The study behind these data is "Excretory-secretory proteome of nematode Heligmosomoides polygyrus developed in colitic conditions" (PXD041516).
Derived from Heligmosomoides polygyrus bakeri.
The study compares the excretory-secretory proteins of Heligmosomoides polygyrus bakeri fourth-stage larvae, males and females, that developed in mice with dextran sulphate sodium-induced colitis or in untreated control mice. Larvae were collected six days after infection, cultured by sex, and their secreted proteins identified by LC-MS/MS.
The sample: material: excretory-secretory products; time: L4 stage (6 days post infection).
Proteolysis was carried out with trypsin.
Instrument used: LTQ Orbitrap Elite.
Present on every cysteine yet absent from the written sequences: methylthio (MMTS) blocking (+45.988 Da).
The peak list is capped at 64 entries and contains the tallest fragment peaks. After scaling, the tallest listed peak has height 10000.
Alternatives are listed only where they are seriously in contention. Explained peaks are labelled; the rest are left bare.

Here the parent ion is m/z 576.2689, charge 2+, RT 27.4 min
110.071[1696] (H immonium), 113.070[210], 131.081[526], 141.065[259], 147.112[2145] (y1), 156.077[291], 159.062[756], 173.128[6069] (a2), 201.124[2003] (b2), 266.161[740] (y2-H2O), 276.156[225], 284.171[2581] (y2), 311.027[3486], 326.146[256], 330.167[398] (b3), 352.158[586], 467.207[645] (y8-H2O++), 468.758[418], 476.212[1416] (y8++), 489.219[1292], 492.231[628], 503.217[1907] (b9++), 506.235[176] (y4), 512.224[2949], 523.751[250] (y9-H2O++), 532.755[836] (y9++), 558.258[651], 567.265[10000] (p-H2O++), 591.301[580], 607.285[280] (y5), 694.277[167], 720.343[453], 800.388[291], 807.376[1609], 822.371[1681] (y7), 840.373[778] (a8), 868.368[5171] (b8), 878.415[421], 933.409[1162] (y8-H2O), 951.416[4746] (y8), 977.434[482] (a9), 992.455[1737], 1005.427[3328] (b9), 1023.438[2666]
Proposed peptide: SIESQTAEHK and a sodium ion in place of a proton (+21.982 Da), position not fixed by the fragments - 90%